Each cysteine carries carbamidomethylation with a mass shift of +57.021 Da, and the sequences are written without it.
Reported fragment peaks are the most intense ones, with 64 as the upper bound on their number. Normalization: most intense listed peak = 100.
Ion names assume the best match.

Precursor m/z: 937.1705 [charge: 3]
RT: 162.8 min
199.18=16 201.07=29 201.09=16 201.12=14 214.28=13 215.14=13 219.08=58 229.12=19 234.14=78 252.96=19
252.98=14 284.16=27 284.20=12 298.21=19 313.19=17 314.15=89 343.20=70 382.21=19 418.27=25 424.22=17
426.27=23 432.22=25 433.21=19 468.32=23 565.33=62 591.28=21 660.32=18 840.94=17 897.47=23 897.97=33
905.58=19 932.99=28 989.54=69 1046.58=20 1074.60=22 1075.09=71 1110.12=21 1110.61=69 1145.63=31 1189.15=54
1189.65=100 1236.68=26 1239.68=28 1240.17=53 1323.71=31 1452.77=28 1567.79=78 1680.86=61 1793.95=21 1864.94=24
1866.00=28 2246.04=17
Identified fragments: y_2 (234.14), y_4 (418.27), y_5 (565.33), y_8 (905.58), y_11 (1236.68), y_12 (1323.71), y_13 (1452.77), y_14 (1567.79), y_15 (1680.86), y_15^2 (840.94), y_16 (1793.95), y_16^2 (897.47), y_17^2 (932.99), y_18^2 (989.54), y_20^2 (1074.60), y_21^2 (1110.12), y_22^2 (1145.63), y_23^2 (1189.15), y_24^2 (1239.68), b_2 (219.08), b_4 (433.21), b_6 (591.28), y_4-17^2 (201.12), b_2-18 (201.07), b_3-18 (314.15), internal LT (215.14), internal LD (229.12), internal GIL (284.20), internal ILA (298.21), internal AAGI (313.19), y_16^2 13C (897.97), y_23^2 13C (1189.65)
Top candidate: MSLTSAAGILALLDESESDLKVFALSK, 99%
Mods: none; Molecular formula: C124H209N29O42S; Theoretical neutral mass: 2808.4831 Da; Mass error: +2.4 ppm; Intensity explained: 67%; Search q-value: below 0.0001; Source protein: 26S proteasome non-ATPase regulatory subunit 1 (NEMVEDRAFT_v1g193603, A7SUA4); Species: Nematostella vectensis

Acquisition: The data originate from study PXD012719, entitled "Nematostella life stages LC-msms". This one is from Nematostella vectensis. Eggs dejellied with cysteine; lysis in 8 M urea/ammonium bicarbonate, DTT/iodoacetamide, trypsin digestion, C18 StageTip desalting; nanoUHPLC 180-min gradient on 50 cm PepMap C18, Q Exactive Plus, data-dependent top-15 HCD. Proteolysis was carried out with trypsin. Fragmentation by HCD.